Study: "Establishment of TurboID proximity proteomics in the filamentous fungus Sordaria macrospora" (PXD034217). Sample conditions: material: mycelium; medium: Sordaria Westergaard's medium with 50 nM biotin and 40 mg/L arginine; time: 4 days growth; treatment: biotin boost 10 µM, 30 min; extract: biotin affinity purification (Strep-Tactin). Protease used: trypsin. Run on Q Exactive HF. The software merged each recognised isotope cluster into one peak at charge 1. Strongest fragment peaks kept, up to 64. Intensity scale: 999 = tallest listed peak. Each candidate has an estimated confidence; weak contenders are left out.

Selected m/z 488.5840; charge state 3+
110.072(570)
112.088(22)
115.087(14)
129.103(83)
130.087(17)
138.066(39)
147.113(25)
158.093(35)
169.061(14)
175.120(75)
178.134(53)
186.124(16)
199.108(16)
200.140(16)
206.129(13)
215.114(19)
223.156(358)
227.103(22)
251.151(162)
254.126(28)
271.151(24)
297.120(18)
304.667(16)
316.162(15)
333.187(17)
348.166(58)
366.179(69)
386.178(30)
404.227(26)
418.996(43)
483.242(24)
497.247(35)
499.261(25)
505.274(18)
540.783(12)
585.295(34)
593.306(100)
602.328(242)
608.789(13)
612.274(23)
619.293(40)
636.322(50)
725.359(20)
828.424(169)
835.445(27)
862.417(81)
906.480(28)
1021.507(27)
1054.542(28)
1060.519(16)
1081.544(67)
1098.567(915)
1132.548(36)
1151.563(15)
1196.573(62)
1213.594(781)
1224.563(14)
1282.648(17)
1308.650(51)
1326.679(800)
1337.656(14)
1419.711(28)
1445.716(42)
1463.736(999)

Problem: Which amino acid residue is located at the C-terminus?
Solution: Arginine [R].

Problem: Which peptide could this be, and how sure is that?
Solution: HIDNRPEPTATGR - 0.99

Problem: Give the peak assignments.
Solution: imm(H) (110.072) | imm(R-NH3) (112.088) | y1-NH3 (158.093) | y1 (175.120) | internal-PT (199.108) | y2-NH3 (215.114) | a2 (223.156) | internal-PE (227.103) | b2 (251.151) | internal-NR (271.151) | y3-NH3 (316.162) | y3 (333.187) | b3-H2O (348.166) | b3 (366.179) | internal-DNR (386.178) | y4 (404.227) | internal-NRPE (497.247) | internal-IDNR (499.261) | y5 (505.274) | y10-H2O++ (540.783) | y6-NH3 (585.295) | y6 (602.328) | b5-NH3 (619.293) | b5 (636.322) | y8 (828.424) | b7 (862.417) | b9 (1060.519) | y10-NH3 (1081.544) | y10 (1098.567) | y11-NH3 (1196.573) | y11 (1213.594) | y12 (1326.679) | prec (1463.736)

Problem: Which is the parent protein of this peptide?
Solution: Phenol 2-monooxygenase (SMACR_06784, A0A8S8ZNQ0), residues 36 to 48.